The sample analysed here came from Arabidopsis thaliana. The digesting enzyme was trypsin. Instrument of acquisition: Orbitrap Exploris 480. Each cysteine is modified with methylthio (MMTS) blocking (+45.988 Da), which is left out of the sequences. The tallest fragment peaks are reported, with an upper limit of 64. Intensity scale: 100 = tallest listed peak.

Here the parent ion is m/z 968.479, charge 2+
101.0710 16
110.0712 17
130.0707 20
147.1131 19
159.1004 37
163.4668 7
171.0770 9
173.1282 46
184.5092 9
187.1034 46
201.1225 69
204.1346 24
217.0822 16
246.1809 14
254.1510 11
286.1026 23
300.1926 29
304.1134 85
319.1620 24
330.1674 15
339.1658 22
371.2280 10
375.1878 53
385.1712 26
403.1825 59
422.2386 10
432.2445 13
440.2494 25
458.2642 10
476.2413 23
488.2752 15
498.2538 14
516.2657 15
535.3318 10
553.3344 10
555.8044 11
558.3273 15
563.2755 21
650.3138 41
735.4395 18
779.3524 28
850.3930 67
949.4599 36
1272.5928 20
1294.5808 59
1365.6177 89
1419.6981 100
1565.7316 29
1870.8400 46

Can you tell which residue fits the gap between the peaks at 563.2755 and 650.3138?
The difference is 87.0383, which corresponds to serine (S), residue mass 87.0320.

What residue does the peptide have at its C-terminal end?
Residue: lysine (K).

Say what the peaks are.
1365.6177 (y14), 201.1225 (b2), 850.3930 (y9), 1294.5808 (y13), 173.1282 (a2), 650.3138 (y7), 949.4599 (y10), 300.1926 (b3), 1565.7316 (y16), 779.3524 (y8), 440.2494 (b5-H2O), 476.2413 (y5), 563.2755 (y6), 147.1131 (y1), 217.0822 (int ES), 330.1674 (int ETV), 458.2642 (b5), 371.2280 (b4), 553.3344 (b6-H2O)

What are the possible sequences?
- TVVASIADETVAESSGTGNK: 99%
Likely co-fragmented peptide: TSDVIGSDEGTHFTLQVK/2 at m/z 967.48, with 246.1809 (y2), 304.1134 (b3), 403.1825 (b4), 516.2657 (b5), 735.4395 (y6)